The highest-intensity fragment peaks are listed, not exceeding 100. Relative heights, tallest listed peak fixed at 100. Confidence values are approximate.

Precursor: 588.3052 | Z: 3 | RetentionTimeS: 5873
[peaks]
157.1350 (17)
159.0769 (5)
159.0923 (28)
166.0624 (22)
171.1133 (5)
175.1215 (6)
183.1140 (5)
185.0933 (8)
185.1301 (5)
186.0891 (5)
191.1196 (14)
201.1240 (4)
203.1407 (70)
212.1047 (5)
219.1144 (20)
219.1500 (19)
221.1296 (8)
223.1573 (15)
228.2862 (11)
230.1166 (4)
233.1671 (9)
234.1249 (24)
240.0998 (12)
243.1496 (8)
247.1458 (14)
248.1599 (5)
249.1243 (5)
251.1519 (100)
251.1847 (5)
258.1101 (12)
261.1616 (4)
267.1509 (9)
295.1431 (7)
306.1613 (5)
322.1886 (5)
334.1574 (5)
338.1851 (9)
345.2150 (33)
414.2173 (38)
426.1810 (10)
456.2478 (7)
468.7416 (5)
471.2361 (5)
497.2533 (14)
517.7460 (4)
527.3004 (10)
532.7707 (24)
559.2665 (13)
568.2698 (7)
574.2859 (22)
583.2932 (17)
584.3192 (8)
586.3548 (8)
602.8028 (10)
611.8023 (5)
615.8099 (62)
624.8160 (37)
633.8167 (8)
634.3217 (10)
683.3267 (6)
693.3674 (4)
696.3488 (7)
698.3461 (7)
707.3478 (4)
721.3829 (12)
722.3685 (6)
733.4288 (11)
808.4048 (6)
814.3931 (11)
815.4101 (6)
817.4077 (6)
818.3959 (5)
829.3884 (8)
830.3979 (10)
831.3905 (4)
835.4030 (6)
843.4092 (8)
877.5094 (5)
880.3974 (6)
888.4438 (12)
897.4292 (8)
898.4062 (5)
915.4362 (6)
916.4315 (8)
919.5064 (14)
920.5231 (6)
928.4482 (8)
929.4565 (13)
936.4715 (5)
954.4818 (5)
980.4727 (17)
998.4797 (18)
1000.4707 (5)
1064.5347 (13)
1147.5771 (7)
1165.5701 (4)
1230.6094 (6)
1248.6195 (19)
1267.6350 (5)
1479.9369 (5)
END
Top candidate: LHYIGHSQGATTFFAL
Estimated probability: 99%
Calculated mass: 1761.8839 Da; Mass error: +5.6 ppm; Explained intensity: 40%; Cleavages seen: 13 of 15; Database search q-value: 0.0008; Source protein: Egg-specific protein (693022, Q17219); Residues: 322-337; Species: Bombyx mori; Peptide ends: one end was not made by the enzyme
Peak labels: 203.1407 = y2 +AL | 251.1519 = b2 +LH | 414.2173 = b3 +Y | 527.3004 = b4 +I | 584.3192 = b5 +G | 721.3829 = b6 +H | 808.4048 = b7 +S | 936.4715 = b8 +Q | 468.7416 = b8²⁺ | 497.2533 = b9²⁺ +G | 1064.5347 = b10 +A | 532.7707 = b10²⁺ | 1165.5701 = b11 +T | 583.2932 = b11²⁺ | 633.8167 = b12²⁺ +T | 707.3478 = b13²⁺ +F | 185.1301 = y2-H2O | 1147.5771 = b11-H2O | 574.2859 = b11-H2O²⁺ | 1248.6195 = b12-H2O | 624.8160 = b12-H2O²⁺ | 698.3461 = b13-H2O²⁺ | 223.1573 = a2 | 212.1047 = int GAT-H2O | 230.1166 = int GAT | 471.2361 = int HYIG | 634.3217 = b12²⁺ isotope

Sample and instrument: Source organism: Bombyx mori. Sample conditions: material: whole animal; time: egg, freshly laid (white); stage: egg. enzyme=trypsin. Fragmentation: HCD; instrument: Orbitrap Exploris 480.